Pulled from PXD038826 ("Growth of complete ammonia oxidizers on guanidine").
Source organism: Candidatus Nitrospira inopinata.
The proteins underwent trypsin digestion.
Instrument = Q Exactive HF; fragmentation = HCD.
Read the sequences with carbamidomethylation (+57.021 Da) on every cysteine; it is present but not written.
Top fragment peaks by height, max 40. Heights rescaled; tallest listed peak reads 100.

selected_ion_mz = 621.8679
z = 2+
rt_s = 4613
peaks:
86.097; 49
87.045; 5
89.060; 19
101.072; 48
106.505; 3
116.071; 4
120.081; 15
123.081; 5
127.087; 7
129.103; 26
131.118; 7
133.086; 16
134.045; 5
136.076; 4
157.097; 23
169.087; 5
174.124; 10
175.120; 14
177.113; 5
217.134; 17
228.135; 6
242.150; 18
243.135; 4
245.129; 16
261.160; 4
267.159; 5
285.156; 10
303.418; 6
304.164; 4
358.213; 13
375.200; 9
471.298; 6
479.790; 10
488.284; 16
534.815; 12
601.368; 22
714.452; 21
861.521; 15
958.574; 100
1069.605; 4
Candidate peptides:
1. [+43.0058]-LQPFLILAER 90%
Modifications: carbamylation on the N-terminus; Theoretical neutral mass: 1241.7132 Da; Mass error: +6.5 ppm; Organism: Candidatus Nitrospira; Order not fixed by the main ion series: none
Explained peaks:
175.120	y1
304.164	y2
375.200	y3
488.284	y4
601.368	y5
714.452	y6
861.521	y7
958.574	y8
479.790	y8++
157.097	b1
285.156	b2
1069.605	y9-NH3
534.815	y9-H2O++
129.103	a1
217.134	PF-CO internal
245.129	PF internal
261.160	FL internal
358.213	PFL internal
471.298	PFLI internal
86.097	immonium L/I
101.072	immonium Q
120.081	immonium F